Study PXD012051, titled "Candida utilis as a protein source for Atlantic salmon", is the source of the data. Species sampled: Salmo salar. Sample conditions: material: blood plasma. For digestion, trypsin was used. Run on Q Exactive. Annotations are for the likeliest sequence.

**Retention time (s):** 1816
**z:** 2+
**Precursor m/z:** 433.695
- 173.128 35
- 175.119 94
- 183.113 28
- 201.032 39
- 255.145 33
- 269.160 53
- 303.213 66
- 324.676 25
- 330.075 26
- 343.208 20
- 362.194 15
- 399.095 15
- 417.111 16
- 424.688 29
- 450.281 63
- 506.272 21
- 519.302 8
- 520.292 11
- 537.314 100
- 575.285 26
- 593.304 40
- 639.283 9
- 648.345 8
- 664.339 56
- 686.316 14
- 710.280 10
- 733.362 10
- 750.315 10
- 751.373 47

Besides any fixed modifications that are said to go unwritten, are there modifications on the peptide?
Yes, cyclised carbamidomethylation on C1.

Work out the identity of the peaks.
y1 +R = 175.12; y2 +K = 303.21; y3 +F = 450.28; y4 +S = 537.31; y4++ = 269.16; y6++ +GE = 362.19; b2 +C[Pyro-carbamidomethyl]G = 201.03; b3 +E = 330.08; b4 +S = 417.11; y4-H2O = 519.30; y4-NH3 = 520.29; y5-H2O = 648.35; y5-H2O++ = 324.68; b4-H2O = 399.10; parent-H2O++ = 424.69

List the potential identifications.
C[Pyro-carbamidomethyl]GESFKR
Match probability: 0.90
Runners-up: nothing close

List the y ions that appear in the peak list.
y1, y2, y3, y4 and y6.

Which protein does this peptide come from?
Proteoglycan 4 isoform X1 (LOC106560287, A0A1S3KIT2), residues 82 to 88 (other genes whose proteins hold it: 1).